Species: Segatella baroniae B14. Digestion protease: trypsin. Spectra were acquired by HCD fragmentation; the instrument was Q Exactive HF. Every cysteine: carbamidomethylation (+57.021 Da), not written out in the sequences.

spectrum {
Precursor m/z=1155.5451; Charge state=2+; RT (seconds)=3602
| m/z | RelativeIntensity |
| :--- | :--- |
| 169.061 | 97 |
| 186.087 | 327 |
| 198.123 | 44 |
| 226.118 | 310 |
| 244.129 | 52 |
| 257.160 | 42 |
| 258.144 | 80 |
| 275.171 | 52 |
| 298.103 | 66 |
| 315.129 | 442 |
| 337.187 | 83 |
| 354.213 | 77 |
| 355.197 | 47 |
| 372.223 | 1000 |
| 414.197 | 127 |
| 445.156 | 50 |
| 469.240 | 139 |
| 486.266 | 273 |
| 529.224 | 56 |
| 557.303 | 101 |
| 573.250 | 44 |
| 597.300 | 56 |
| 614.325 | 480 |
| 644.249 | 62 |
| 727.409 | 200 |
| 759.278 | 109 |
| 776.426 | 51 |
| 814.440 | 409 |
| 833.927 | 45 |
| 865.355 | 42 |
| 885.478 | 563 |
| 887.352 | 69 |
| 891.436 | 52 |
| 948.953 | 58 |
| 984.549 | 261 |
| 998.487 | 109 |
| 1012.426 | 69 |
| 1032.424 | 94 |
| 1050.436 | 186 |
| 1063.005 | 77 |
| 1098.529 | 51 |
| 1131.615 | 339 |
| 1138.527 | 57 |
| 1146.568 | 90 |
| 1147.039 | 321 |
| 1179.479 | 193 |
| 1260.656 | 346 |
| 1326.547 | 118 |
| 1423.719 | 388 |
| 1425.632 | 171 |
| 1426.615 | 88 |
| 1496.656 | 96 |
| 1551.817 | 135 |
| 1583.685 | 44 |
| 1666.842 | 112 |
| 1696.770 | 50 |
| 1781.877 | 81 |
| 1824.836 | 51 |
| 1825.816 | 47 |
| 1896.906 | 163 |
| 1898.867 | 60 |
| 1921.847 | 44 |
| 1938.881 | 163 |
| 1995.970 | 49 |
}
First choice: NAEVDDDKYEFVASLGANPQK (99%)
Modifications: none
Molecular formula: C100H152N26O37
Precursor error: -2.4 ppm
Intensity explained: 91%
Backbone bonds with an ion: 19 of 20
From protein: Putative L-asparaginase (PBR_1713, D8DV97)
Location: 305-325
Observed mass: 2309.076 Da
Residues the ladder does not order: Q20-K21
Marked peaks:
- y3, 372.223
- y9, 885.478
- y6, 614.325
- b3, 315.129
- y8, 814.440
- y13, 1423.719
- y12, 1260.656
- y11, 1131.615
- b2, 186.087
- precursor-NH3++, 1147.039
- PQ internal, 226.118
- y4, 486.266
- y10, 984.549
- y7, 727.409
- b10, 1179.479
- b9, 1050.436
- y17, 1896.906
- b18, 1938.881
- y4-NH3, 469.240
- y14, 1551.817
- b4, 414.197
- b11, 1326.547
- y15, 1666.842
- y18++, 998.487
- b7, 759.278
- y5, 557.303
- b2-NH3, 169.061
- b13, 1496.656
- b9-H2O, 1032.424
- y16, 1781.877
- y2-NH3, 258.144
- y19++, 1063.005
- y3-H2O, 354.213
- b3-NH3, 298.103
- b6, 644.249
- y17++, 948.953
- y6-NH3, 597.300
- b5, 529.224
- y2, 275.171
- y16++, 891.436
- DK internal, 244.129
- b17, 1824.836
- y20++, 1098.529
- b15, 1696.770
- VDDD internal, 445.156
- y18, 1995.970
- y3-NH3, 355.197
- y15++, 833.927
- b18-NH3, 1921.847
- b14, 1583.685
- PQ-CO internal, 198.123
- y2-H2O, 257.160